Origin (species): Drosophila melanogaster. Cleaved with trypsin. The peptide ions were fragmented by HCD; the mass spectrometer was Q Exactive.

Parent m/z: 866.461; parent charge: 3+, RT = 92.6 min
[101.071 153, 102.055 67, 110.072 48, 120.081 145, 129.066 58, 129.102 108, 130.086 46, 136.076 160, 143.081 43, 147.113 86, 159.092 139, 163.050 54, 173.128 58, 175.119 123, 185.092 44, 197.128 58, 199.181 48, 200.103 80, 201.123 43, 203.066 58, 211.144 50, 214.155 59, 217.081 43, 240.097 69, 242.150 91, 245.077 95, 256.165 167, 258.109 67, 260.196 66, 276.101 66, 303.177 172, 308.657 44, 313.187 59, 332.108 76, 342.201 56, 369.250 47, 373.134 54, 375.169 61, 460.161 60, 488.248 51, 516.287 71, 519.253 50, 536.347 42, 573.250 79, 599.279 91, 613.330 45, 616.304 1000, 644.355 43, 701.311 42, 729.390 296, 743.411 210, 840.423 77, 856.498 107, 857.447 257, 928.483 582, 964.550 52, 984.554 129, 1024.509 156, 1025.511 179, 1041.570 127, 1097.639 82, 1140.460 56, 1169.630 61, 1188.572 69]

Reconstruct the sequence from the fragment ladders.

Precursor (3+) at m/z 866.461: neutral mass 2596.361 Da.

The y ions, taken from the C-terminus, build up from water plus a proton (19.018):
y1 175.119: +156.101 = R
y2 303.177: +128.058 = Q
y4 519.253: +216.076 = maybe C + L/I, or D + T, or E + S; order not shown
y5 616.304: +97.051 = P
y6 729.390: +113.086 = L/I
y7 857.447: +128.057 = Q
y8 928.483: +71.036 = A
y9 1041.570: +113.087 = L/I
y10 1169.630: +128.060 = Q
Difference between MH+ and the last y ion: 1427.74 = an unassigned stretch

b series, read from the N-terminus, starting from a proton (1.007):
b2 143.081: +142.074 = tentatively A + A
b3 256.165: +113.084 = L/I
b4 369.250: +113.085 = L/I
b5 516.287: +147.037 = M(+15.99)
b7 743.411: +227.124 = maybe A + R, or L/I + N, or Q + V; order not shown
b8 856.498: +113.087 = L/I
b9 984.554: +128.056 = Q
b10 1097.639: +113.085 = L/I

From b 1097.639, y 1169.630 and the neutral mass: 331.11 = an unassigned stretch

These singly charged ions give only part of the sequence: (142.074 Da)LLM[Oxidation](227.124 Da)LQL(331.11 Da)QLAQLP(216.076 Da)QR. Any L could be I.

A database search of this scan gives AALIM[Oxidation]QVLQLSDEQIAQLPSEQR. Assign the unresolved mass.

The gap of 142.074 is AA, calculated 142.074.
The gap of 227.124 is QV, calculated 227.127.
The gap of 331.11 is SDE, calculated 331.102.
The gap of 216.076 is SE, calculated 216.075.
The peptide's calculated mass is 2596.353 Da.

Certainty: 99%
Ions assigned:
| m/z | ion |
|---|---|
| 101.071 | imm Q |
| 102.055 | imm E |
| 143.081 | b2 |
| 173.128 | internal LS-28 |
| 175.119 | y1 |
| 185.092 | internal PS |
| 200.103 | internal AQ |
| 201.123 | internal LS |
| 203.066 | internal SD |
| 211.144 | internal LP |
| 214.155 | internal LQ-28 |
| 217.081 | internal SE |
| 240.097 | internal EQ-18 |
| 242.150 | internal LQ |
| 245.077 | internal DE |
| 256.165 | b3 |
| 258.109 | internal EQ |
| 276.101 | internal M[Oxidation]Q |
| 303.177 | y2 |
| 308.657 | y5^2+ |
| 313.187 | internal QIA |
| 332.108 | internal SDE |
| 369.250 | b4 |
| 373.134 | internal DEQ |
| 375.169 | internal M[Oxidation]QV |
| 516.287 | b5 |
| 519.253 | y4 |
| 599.279 | y5-17 |
| 616.304 | y5 |
| 729.390 | y6 |
| 743.411 | b7 |
| 840.423 | y7-17 |
| 856.498 | b8 |
| 857.447 | y7 |
| 928.483 | y8 |
| 984.554 | b9 |
| 1041.570 | y9 |
| 1097.639 | b10 |
| 1169.630 | y10 |